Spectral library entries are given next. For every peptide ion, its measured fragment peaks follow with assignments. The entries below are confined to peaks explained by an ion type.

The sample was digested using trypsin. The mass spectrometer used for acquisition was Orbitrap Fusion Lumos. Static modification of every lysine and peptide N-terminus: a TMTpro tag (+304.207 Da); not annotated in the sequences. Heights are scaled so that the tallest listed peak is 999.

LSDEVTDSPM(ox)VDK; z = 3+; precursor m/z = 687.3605
245.095 465 PM(ox) internal
305.215 108 tag ion
418.298 201 b1
423.255 346 y5-CH4SO^2
451.319 749 y1
455.255 746 y5^2
505.329 87 b2
566.346 871 y2
620.357 417 b3
647.407 373 y3-H2O
665.415 787 y3
721.406 99 a4
748.453 128 y4-CH4SO
749.400 999 b4
812.449 159 y4
845.504 205 y5-CH4SO
848.467 572 b5
909.505 168 y5
931.505 89 b6-H2O
949.518 143 b6
1046.529 94 b7-H2O
1064.539 362 b7
1133.556 96 b8-H2O
1151.572 267 b8
P(correct): 0.99

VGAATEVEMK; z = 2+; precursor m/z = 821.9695
305.213 356 tag ion
376.287 422 a1
404.282 999 b1
451.319 590 y1
461.303 297 b2
504.345 106 a3
532.340 515 b3
575.380 81 a4
582.359 589 y2
603.377 479 b4
686.415 45 b5-H2O
693.391 73 y3-H2O
704.425 318 b5
711.402 633 y3
805.469 90 a6
810.470 381 y4
812.963 277 p-H2O^2
815.458 100 b6-H2O
833.466 699 b6
904.543 48 a7
921.502 61 y5-H2O
932.534 551 b7
939.511 252 y5
1033.580 71 a8
1040.561 338 y6
1061.577 680 b8
1093.581 46 y7-H2O
1111.596 338 y7
1164.626 35 y8-H2O
1182.631 109 y8
1192.620 281 b9
1221.644 69 y9-H2O
1239.654 820 y9
P(correct): 0.99

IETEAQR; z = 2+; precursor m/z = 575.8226
175.119 859 y1
286.151 230 y2-NH3
303.176 99 y2
305.214 250 tag ion
357.188 184 y3-NH3
374.214 999 y3
390.304 280 a1
418.299 537 b1
503.256 108 y4
547.343 373 b2
566.813 190 p-H2O^2
604.304 699 y5
648.387 408 b3
733.346 354 y6
759.425 134 b4-H2O
777.429 880 b4
848.466 471 b5
P(correct): 0.99

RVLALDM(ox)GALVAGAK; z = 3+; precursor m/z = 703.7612
261.683 40 y2^2
305.214 86 tag ion
372.758 33 b4^2
451.320 632 y1
486.812 648 b6^2
522.359 220 y2
579.377 890 y3
588.839 282 b8^2
624.358 708 b9^2
650.415 999 y4
680.901 553 b10^2
730.436 165 b11^2
730.935 220 b11^2+i
749.480 317 y5
766.452 88 y13-H2O^2
862.569 127 y6
955.585 68 b6-NH3
972.618 175 b6
1183.710 101 b9-CH4SO
1184.706 106 b9-CH4SO+i
1185.703 113 b9-CH4SO+2i
1296.792 82 b10-CH4SO
1332.803 49 a10
1360.792 57 b10
1395.861 55 b11-CH4SO
P(correct): 0.99

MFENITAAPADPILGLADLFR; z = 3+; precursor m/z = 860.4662
284.124 230 PAD internal
435.271 314 y3
436.255 265 b1
583.327 273 b2
712.368 343 b3
791.438 287 y7
826.408 999 b4
939.489 157 b5
1111.582 175 b7
1114.664 615 y10
1182.600 197 b8
1397.778 488 y13
P(correct): 0.99